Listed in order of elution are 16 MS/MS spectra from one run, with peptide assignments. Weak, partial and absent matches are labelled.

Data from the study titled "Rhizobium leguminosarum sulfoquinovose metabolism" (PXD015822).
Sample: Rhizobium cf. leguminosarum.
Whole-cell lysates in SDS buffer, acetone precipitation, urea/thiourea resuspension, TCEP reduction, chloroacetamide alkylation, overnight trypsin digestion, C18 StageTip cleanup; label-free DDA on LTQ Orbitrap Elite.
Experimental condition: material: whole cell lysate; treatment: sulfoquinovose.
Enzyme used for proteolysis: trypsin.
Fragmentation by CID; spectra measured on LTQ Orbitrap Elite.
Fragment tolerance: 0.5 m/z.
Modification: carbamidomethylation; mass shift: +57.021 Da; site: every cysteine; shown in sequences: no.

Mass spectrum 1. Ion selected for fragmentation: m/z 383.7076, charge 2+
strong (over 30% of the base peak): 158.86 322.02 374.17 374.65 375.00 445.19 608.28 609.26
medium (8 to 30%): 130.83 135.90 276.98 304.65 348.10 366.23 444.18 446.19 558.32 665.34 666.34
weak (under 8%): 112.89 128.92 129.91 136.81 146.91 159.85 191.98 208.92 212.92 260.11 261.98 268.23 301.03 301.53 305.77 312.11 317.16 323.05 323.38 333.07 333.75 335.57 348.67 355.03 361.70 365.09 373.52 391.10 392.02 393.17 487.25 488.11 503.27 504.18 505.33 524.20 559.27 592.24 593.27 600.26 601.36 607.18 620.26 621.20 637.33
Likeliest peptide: TGYAGGIK - 99%
Elemental formula: C34H55N9O11
Precursor error: -1.9 ppm
Cleavages seen: 7 of 7
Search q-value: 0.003
Neutral mass: 765.401 Da
Peptide ends: one end was not made by the enzyme
Peak assignments: 135.90 -> immonium Y; 158.86 -> b2; 260.11 -> y2; 304.65 -> y6²⁺; 317.16 -> y3; 322.02 -> b3; 365.09 -> a4; 374.17 -> y4; 374.65 -> precursor-H2O²⁺; 393.17 -> b4; 445.19 -> y5; 446.19 -> y5 iso1; 592.24 -> a7; 608.28 -> y6; 609.26 -> y6 iso1; 620.26 -> b7; 621.20 -> b7 iso1; 665.34 -> y7; 666.34 -> y7 iso1

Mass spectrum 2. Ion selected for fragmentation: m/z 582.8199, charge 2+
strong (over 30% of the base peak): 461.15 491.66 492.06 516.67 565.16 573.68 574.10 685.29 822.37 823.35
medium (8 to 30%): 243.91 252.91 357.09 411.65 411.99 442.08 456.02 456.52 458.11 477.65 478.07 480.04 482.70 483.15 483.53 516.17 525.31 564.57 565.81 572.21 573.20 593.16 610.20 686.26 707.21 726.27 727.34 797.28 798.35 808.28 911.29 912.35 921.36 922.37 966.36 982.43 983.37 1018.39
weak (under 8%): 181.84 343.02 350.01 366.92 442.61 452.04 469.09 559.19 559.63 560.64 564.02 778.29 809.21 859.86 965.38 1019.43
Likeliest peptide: N[Deamidated]QVHLNTPIK - 95%; NQ[Deamidated]VHLNTPIK - 5%
The doubt is over which residue is modified.
Elemental formula: C51H85N15O16
Precursor error: -4.0 ppm
Cleavages seen: 8 of 9
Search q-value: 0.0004
Neutral mass: 1163.625 Da
Peak assignments, taking the likeliest candidate: 243.91 -> b2; 343.02 -> b3; 357.09 -> y3; 411.65 -> y7²⁺; 452.04 -> a4; 458.11 -> y4; 461.15 -> y8²⁺; 480.04 -> b4; 525.31 -> y9²⁺; 572.21 -> y5; 573.68 -> precursor-H2O²⁺; 593.16 -> b5; 685.29 -> y6; 686.26 -> y6 iso1; 707.21 -> b6; 808.28 -> b7; 809.21 -> b7 iso1; 822.37 -> y7; 823.35 -> y7 iso1; 921.36 -> y8; 922.37 -> y8 iso1; 1018.39 -> b9; 1019.43 -> b9 iso1

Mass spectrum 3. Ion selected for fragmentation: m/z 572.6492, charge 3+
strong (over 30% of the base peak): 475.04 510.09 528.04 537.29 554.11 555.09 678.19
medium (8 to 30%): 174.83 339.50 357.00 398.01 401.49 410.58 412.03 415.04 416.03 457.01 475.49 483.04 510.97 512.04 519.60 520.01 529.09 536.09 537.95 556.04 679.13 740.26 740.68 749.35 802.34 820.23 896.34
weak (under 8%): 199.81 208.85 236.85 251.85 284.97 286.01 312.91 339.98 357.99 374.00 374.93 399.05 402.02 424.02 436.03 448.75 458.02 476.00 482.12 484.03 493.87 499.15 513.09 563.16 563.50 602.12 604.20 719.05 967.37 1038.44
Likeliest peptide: HVGAAPSVTFAPVVHAR - 99%
Elemental formula: C78H122N24O20
Precursor error: -0.6 ppm
Cleavages seen: 8 of 16
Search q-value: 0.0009
Neutral mass: 1714.926 Da
Peak assignments: 174.83 -> y1; 236.85 -> b2; 339.50 -> y6²⁺; 401.49 -> b9-H2O²⁺; 410.58 -> b9²⁺; 436.03 -> b5; 448.75 -> y8²⁺; 475.04 -> y14³⁺ or b10-H2O²⁺; 482.12 -> y4; 499.15 -> y9²⁺; 519.60 -> b11²⁺; 563.16 -> y5-H2O; 602.12 -> b7-H2O; 678.19 -> y6; 679.13 -> y6 iso1; 719.05 -> b8; 740.26 -> y15²⁺; 749.35 -> y7; 802.34 -> b9-H2O; 820.23 -> b9; 896.34 -> y8; 967.37 -> b10; 1038.44 -> b11

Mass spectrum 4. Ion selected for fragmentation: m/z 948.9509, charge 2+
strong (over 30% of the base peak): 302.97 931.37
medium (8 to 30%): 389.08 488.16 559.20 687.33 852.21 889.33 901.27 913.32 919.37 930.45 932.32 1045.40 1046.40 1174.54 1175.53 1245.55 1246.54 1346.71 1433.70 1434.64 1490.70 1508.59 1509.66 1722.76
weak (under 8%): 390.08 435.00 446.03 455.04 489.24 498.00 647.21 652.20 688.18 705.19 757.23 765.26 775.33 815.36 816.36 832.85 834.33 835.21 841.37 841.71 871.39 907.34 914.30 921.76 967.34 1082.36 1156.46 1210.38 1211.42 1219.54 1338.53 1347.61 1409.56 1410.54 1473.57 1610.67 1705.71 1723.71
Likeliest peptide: SQTFSTAEDN[Deamidated]QQAVTIR - 90%; SQTFSTAEDNQ[Deamidated]QAVTIR - 10%
The doubt is over which residue is modified.
Elemental formula: C78H125N23O32
Precursor error: +0.6 ppm
Cleavages seen: 13 of 16
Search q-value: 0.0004
Neutral mass: 1895.887 Da
Peak assignments, taking the likeliest candidate: 389.08 -> y3; 390.08 -> y3 iso1; 446.03 -> b4-H2O; 488.16 -> y4; 559.20 -> y5; 652.20 -> b6; 687.33 -> y6; 688.18 -> y6 iso1; 705.19 -> b7-H2O; 815.36 -> y7; 834.33 -> b8-H2O; 841.37 -> y15²⁺; 852.21 -> b8; 913.32 -> y8-NH3; 914.30 -> y8-NH3 iso1; 930.45 -> y8; 967.34 -> b9; 1045.40 -> y9; 1046.40 -> y9 iso1; 1082.36 -> b10; 1156.46 -> y10-H2O; 1174.54 -> y10; 1175.53 -> y10 iso1; 1210.38 -> b11; 1211.42 -> b11 iso1; 1245.55 -> y11; 1246.54 -> y11 iso1; 1338.53 -> b12; 1346.71 -> y12; 1347.61 -> y12 iso1; 1409.56 -> b13; 1410.54 -> b13 iso1; 1433.70 -> y13; 1434.64 -> y13 iso1; 1490.70 -> b14-H2O; 1508.59 -> b14; 1509.66 -> b14 iso1; 1705.71 -> b16-NH3; 1722.76 -> b16; 1723.71 -> b16 iso1

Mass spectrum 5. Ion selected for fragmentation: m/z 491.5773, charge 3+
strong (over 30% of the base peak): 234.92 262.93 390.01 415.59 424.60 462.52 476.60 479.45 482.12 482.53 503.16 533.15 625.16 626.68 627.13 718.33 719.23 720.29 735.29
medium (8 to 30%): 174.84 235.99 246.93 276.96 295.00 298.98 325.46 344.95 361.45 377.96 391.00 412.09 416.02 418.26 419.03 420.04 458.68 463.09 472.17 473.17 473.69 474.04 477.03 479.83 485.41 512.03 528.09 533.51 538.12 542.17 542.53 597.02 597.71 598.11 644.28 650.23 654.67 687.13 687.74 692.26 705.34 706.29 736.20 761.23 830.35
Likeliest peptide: AMGHDIPTFIGADK - 65%; something unlisted - 35%
Neutral mass: 1471.710 Da
Peak assignments: 390.01 -> y4; 391.00 -> y4 iso1; 412.09 -> b8²⁺; 424.60 -> y8²⁺; 503.16 -> y5; 512.03 -> b5; 542.17 -> b10²⁺; 625.16 -> b6; 650.23 -> y6

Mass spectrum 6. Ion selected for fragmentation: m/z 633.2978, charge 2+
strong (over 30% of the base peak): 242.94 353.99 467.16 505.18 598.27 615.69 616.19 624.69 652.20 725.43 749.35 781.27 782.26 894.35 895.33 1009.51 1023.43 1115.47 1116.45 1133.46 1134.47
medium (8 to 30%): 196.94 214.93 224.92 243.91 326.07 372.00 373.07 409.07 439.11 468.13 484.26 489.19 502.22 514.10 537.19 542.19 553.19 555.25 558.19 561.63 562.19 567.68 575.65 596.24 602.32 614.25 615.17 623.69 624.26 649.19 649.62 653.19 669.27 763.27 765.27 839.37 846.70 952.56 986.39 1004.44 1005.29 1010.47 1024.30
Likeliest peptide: EIELEDKFEN - 99%
Elemental formula: C55H84N12O22
Precursor error: -1.0 ppm
Cleavages seen: 8 of 9
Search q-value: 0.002
Neutral mass: 1264.581 Da
Peptide ends: one end was not made by the enzyme
Peak assignments: 242.94 -> b2; 372.00 -> b3; 409.07 -> y3; 467.16 -> b4-H2O; 468.13 -> b4-H2O iso1; 537.19 -> y4; 596.24 -> b5-H2O; 614.25 -> b5; 624.69 -> precursor-H2O²⁺; 652.20 -> y5; 653.19 -> y5 iso1; 763.27 -> y6-H2O; 781.27 -> y6; 782.26 -> y6 iso1; 839.37 -> b7-H2O; 894.35 -> y7; 895.33 -> y7 iso1; 986.39 -> b8-H2O; 1004.44 -> b8; 1023.43 -> y8; 1024.30 -> y8 iso1; 1115.47 -> b9-H2O; 1116.45 -> b9-H2O iso1; 1133.46 -> b9; 1134.47 -> b9 iso1

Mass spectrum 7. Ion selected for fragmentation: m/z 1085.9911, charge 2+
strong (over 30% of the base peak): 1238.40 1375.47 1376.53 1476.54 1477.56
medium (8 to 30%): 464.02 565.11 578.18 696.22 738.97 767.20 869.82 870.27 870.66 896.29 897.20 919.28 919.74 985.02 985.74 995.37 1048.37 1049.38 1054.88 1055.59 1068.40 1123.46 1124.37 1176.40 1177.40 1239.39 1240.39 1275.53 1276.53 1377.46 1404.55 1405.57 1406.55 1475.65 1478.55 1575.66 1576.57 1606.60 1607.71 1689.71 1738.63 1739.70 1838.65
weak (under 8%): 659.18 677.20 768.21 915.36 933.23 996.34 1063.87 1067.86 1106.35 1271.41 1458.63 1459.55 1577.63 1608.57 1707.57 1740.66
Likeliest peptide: TTMVYVTHDQVEAMTMADK - 95%
Elemental formula: C91H147N23O32S3
Precursor error: -3.1 ppm
Cleavages seen: 15 of 18
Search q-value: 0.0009
Neutral mass: 2169.968 Da
Peak assignments: 464.02 -> y4; 565.11 -> y5; 578.18 -> b5-H2O; 677.20 -> b6-H2O; 696.22 -> y6; 738.97 -> y13²⁺; 767.20 -> y7; 869.82 -> y15²⁺; 896.29 -> y8; 897.20 -> y8 iso1; 915.36 -> b8-H2O; 919.28 -> y16²⁺; 933.23 -> b8; 985.02 -> y17²⁺; 995.37 -> y9; 996.34 -> y9 iso1; 1048.37 -> b9; 1049.38 -> b9 iso1; 1106.35 -> y10-NH3; 1123.46 -> y10; 1124.37 -> y10 iso1; 1176.40 -> b10; 1177.40 -> b10 iso1; 1238.40 -> y11; 1239.39 -> y11 iso1; 1275.53 -> b11; 1276.53 -> b11 iso1; 1375.47 -> y12; 1376.53 -> y12 iso1; 1404.55 -> b12; 1405.57 -> b12 iso1; 1459.55 -> y13-NH3; 1475.65 -> b13; 1476.54 -> y13; 1477.56 -> y13 iso1; 1575.66 -> y14; 1576.57 -> y14 iso1; 1606.60 -> b14; 1607.71 -> b14 iso1; 1689.71 -> b15-H2O; 1707.57 -> b15; 1738.63 -> y15; 1739.70 -> y15 iso1; 1838.65 -> b16

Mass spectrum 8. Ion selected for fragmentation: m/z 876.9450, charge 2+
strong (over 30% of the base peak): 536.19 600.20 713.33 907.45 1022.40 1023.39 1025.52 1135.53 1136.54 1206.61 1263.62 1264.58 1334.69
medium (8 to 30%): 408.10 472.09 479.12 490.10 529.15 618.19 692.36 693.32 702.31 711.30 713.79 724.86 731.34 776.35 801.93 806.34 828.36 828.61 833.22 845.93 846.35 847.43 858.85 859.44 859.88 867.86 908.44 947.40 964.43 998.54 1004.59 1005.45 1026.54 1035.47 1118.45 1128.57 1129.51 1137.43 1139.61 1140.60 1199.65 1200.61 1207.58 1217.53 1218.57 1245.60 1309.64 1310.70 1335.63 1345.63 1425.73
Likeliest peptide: FGTLAGALDTNGVGAGGFK - 99%
Elemental formula: C78H121N21O25
Precursor error: -5.0 ppm
Cleavages seen: 12 of 18
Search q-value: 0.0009
Neutral mass: 1751.875 Da
Peptide ends: one end was not made by the enzyme
Peak assignments: 408.10 -> y4; 479.12 -> y5; 490.10 -> b5; 529.15 -> b6-H2O; 536.19 -> y6; 600.20 -> b7-H2O; 618.19 -> b7; 692.36 -> y8; 693.32 -> y8 iso1; 713.33 -> b8-H2O; 731.34 -> b8; 806.34 -> y9; 828.36 -> b9-H2O; 846.35 -> b9; 847.43 -> b9 iso1; 867.86 -> precursor-H2O²⁺; 907.45 -> y10; 908.44 -> y10 iso1; 947.40 -> b10; 1005.45 -> y11-NH3; 1022.40 -> y11; 1023.39 -> y11 iso1; 1118.45 -> b12; 1135.53 -> y12; 1136.54 -> y12 iso1; 1199.65 -> b13-H2O; 1200.61 -> b13-NH3; 1206.61 -> y13; 1207.58 -> y13 iso1; 1217.53 -> b13; 1218.57 -> b13 iso1; 1245.60 -> y14-H2O; 1263.62 -> y14; 1264.58 -> y14 iso1; 1334.69 -> y15; 1335.63 -> y15 iso1; 1345.63 -> b15

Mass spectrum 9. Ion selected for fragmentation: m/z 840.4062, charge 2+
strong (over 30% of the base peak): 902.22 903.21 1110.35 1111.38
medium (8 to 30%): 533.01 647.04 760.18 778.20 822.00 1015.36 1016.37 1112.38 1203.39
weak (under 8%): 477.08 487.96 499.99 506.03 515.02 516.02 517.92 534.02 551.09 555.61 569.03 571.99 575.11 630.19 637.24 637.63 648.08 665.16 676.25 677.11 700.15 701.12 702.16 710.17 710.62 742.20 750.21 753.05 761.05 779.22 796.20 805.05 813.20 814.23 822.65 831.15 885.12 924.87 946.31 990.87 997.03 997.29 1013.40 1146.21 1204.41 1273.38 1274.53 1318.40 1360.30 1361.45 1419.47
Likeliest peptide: FLTDGMLPETGDVER - 90%
Elemental formula: C72H114N18O26S
Precursor error: +6.3 ppm
Cleavages seen: 7 of 14
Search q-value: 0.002
Neutral mass: 1678.798 Da
Peak assignments: 477.08 -> b4; 506.03 -> a5; 575.11 -> y5; 637.24 -> a6; 647.04 -> b6-H2O; 648.08 -> b6-H2O iso1; 665.16 -> b6; 676.25 -> y6; 677.11 -> y6 iso1; 710.17 -> y13²⁺; 750.21 -> a7; 760.18 -> b7-H2O; 761.05 -> b7-H2O iso1; 778.20 -> b7; 779.22 -> b7 iso1; 902.22 -> y8; 903.21 -> y8 iso1; 997.29 -> y9-H2O; 1015.36 -> y9; 1016.37 -> y9 iso1; 1203.39 -> y11; 1204.41 -> y11 iso1; 1318.40 -> y12; 1419.47 -> y13

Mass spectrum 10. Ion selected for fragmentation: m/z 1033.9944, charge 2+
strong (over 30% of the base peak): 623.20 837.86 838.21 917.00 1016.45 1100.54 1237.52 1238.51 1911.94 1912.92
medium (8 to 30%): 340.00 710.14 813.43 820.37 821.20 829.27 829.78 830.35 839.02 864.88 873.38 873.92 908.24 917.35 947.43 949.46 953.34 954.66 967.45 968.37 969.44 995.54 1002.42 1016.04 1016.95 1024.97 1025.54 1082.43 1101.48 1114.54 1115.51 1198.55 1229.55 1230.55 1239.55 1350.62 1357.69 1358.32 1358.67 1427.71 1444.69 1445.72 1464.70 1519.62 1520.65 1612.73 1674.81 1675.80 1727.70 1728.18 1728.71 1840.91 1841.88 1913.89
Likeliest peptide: SFSAPINLHFDQSPADLAH - 99%
Elemental formula: C93H135N25O29
Precursor error: -5.6 ppm
Cleavages seen: 15 of 18
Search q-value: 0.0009
Neutral mass: 2065.974 Da
Peptide ends: one end was not made by the enzyme
Peak assignments: 623.20 -> y6; 813.43 -> b8-NH3; 820.37 -> y8-H2O; 837.86 -> y15²⁺; 873.38 -> y16²⁺; 917.00 -> y17²⁺; 949.46 -> b9-H2O; 953.34 -> y9; 967.45 -> b9; 1024.97 -> precursor-H2O²⁺; 1082.43 -> y10-H2O; 1100.54 -> y10; 1101.48 -> y10 iso1; 1114.54 -> b10; 1229.55 -> b11; 1230.55 -> b11 iso1; 1237.52 -> y11; 1238.51 -> y11 iso1; 1350.62 -> y12; 1357.69 -> b12; 1427.71 -> b13-NH3; 1444.69 -> b13; 1445.72 -> b13 iso1; 1464.70 -> y13; 1612.73 -> b15; 1674.81 -> y15; 1727.70 -> b16; 1840.91 -> b17; 1841.88 -> b17 iso1; 1911.94 -> b18; 1912.92 -> b18 iso1

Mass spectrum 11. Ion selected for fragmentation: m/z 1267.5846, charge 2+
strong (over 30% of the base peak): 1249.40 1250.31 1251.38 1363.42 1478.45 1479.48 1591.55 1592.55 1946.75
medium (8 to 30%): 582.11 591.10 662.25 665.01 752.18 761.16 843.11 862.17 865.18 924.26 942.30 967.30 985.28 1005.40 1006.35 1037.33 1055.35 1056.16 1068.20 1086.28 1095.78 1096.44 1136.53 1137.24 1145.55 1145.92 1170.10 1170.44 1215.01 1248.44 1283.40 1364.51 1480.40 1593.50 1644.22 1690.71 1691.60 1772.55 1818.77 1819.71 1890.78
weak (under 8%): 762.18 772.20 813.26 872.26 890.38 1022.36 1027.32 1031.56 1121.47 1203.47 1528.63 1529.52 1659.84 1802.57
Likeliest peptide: DQVEN[Deamidated]GAQVIDINMDEGLIDSEK as its M+1 isotope - 85%; DQVENGAQ[Deamidated]VIDINMDEGLIDSEK as its M+1 isotope - 5%
Elemental formula: C104H169N27O44S
Cleavages seen: 14 of 22
Neutral mass: 2533.155 Da (M+1 peak)
Peak assignments, taking the likeliest candidate: 591.10 -> y5; 761.16 -> y7; 762.18 -> y7 iso1; 843.11 -> b8; 872.26 -> y8-H2O; 890.38 -> y8; 924.26 -> b9-H2O; 942.30 -> b9; 1005.40 -> y9; 1022.36 -> y19-H2O²⁺; 1027.32 -> a10; 1031.56 -> y19²⁺; 1037.33 -> b10-H2O; 1055.35 -> b10; 1056.16 -> b10 iso1; 1095.78 -> y20²⁺; 1136.53 -> y10 or y21-H2O²⁺; 1145.55 -> y21²⁺; 1170.10 -> b11; 1250.31 -> y11; 1251.38 -> y11 iso1; 1283.40 -> b12; 1363.42 -> y12; 1364.51 -> y12 iso1; 1478.45 -> y13; 1479.48 -> y13 iso1; 1528.63 -> b14; 1529.52 -> b14 iso1; 1591.55 -> y14; 1592.55 -> y14 iso1; 1690.71 -> y15; 1691.60 -> y15 iso1; 1772.55 -> b16; 1818.77 -> y16; 1819.71 -> y16 iso1; 1946.75 -> y18

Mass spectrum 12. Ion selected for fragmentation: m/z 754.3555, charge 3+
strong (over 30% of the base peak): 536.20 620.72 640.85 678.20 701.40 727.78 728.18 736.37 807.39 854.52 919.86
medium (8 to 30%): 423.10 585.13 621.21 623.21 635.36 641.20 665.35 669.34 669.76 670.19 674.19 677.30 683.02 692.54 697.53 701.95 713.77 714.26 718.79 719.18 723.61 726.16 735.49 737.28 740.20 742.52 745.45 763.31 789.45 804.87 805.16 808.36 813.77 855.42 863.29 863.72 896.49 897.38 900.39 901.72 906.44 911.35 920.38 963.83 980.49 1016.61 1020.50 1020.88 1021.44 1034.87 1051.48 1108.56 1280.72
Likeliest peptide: AN[Deamidated]SGHPGMPMGMADVATVLFTR - 80%; something unlisted - 20%
Neutral mass: 2260.045 Da
Peak assignments: 423.10 -> y3; 536.20 -> y4; 585.13 -> b12²⁺; 620.72 -> b13²⁺; 635.36 -> y5; 640.85 -> y12²⁺; 669.34 -> b14-H2O²⁺; 678.20 -> b14²⁺; 727.78 -> b15²⁺; 736.37 -> y6; 737.28 -> y6 iso1; 763.31 -> b16²⁺; 804.87 -> b17-H2O²⁺; 807.39 -> y7; 808.36 -> y7 iso1; 813.77 -> b17²⁺; 854.52 -> b18-H2O²⁺; 863.29 -> b18²⁺; 897.38 -> y17²⁺; 906.44 -> y8; 919.86 -> b19²⁺; 1021.44 -> y9; 1034.87 -> b21-H2O²⁺; 1280.72 -> y12

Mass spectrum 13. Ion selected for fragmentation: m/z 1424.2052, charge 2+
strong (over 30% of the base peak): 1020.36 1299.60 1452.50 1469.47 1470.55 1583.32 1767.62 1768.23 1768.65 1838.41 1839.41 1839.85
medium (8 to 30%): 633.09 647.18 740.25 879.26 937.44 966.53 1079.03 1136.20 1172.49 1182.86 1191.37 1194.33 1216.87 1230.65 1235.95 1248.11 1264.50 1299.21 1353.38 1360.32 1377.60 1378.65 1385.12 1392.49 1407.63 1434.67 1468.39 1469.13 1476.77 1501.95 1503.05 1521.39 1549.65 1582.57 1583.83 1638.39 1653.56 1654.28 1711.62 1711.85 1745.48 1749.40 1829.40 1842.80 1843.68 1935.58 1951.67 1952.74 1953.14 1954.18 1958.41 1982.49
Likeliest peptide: NAALIGAGVGALAGGAIGNYMDQQ[Deamidated]ESELR - 45%; NAALIGAGVGALAGGAIGNYMDQ[Deamidated]QESELR - 35%; NAALIGAGVGALAGGAIGN[Deamidated]YMDQQESELR - 10%
The doubt is over which residue is modified.
Neutral mass: 2846.396 Da
Peak assignments, taking the likeliest candidate: 633.09 -> y5; 1136.20 -> y9; 1182.86 -> y24²⁺; 1264.50 -> b16; 1299.60 -> y10; 1377.60 -> b17; 1378.65 -> b17 iso1; 1434.67 -> b18; 1452.50 -> y12-H2O; 1470.55 -> y12; 1583.32 -> y13; 1711.62 -> y15; 1711.85 -> b20; 1768.65 -> y16; 1839.85 -> y17; 1842.80 -> b21; 1843.68 -> b21 iso1

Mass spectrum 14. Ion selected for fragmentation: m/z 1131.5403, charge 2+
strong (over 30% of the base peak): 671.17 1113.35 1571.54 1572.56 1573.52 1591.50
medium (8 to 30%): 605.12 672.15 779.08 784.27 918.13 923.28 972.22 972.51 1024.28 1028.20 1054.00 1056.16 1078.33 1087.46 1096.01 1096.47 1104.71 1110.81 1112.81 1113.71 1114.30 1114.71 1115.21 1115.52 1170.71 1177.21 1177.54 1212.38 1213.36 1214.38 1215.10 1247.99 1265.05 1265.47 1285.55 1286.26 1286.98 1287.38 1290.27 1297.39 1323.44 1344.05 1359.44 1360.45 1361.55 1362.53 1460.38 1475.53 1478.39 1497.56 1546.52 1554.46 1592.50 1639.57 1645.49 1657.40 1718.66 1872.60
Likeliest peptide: IECTLVASDWDGMIPALN[Deamidated]AGK - 75%; something unlisted - 25%
Neutral mass: 2261.066 Da
Peak assignments: 671.17 -> y7; 672.15 -> y7 iso1; 784.27 -> y8; 972.22 -> y10 or b9-NH3; 1087.46 -> y11; 1290.27 -> b11; 1460.38 -> b13-H2O; 1475.53 -> y14; 1478.39 -> b13; 1546.52 -> y15; 1591.50 -> b14; 1592.50 -> b14 iso1; 1645.49 -> y16; 1872.60 -> b17

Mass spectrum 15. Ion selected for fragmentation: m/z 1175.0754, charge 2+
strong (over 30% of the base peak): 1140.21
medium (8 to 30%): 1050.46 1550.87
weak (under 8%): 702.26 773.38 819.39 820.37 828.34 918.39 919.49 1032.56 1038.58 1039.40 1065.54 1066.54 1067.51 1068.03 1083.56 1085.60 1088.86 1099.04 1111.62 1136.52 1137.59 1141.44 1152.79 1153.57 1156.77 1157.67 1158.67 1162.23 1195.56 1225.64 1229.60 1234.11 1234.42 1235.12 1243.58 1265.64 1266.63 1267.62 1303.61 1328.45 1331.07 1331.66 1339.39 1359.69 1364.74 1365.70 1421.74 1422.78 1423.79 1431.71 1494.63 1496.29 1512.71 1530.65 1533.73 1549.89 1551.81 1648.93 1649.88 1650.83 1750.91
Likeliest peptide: none found
Neutral mass: 2348.136 Da

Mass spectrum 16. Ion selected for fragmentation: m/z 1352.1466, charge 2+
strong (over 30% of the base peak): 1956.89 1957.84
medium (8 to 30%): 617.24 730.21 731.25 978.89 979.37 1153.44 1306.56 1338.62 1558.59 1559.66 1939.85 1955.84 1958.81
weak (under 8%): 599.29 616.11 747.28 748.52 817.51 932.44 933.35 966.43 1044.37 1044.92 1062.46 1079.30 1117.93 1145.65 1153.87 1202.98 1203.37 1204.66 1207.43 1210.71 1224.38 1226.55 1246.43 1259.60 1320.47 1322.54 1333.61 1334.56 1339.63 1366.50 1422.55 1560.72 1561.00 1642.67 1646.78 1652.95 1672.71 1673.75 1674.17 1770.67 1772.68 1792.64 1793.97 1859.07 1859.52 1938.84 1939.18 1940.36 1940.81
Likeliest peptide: NALVAFMPWN[Deamidated]GYNYEDSILLSER - 90%; NALVAFMPWNGYN[Deamidated]YEDSILLSER - 5%
The doubt is over which residue is modified.
Elemental formula: C123H179N29O38S
Precursor error: +3.7 ppm
Cleavages seen: 14 of 22
Neutral mass: 2702.279 Da
Peak assignments, taking the likeliest candidate: 616.11 -> b6; 617.24 -> y5; 730.21 -> b7-NH3 or y6; 747.28 -> b7; 817.51 -> y7; 932.44 -> y8; 978.89 -> y16²⁺; 1117.93 -> y18²⁺; 1145.65 -> b10; 1153.44 -> y19²⁺; 1202.98 -> y20²⁺; 1207.43 -> y10-NH3; 1224.38 -> y10; 1259.60 -> y21²⁺; 1320.47 -> y11-H2O; 1338.62 -> y11; 1339.63 -> y11 iso1; 1558.59 -> y13; 1559.66 -> y13 iso1; 1642.67 -> b14; 1673.75 -> y14; 1938.84 -> y16-H2O; 1939.85 -> y16-NH3; 1955.84 -> b17-H2O; 1956.89 -> y16; 1957.84 -> y16 iso1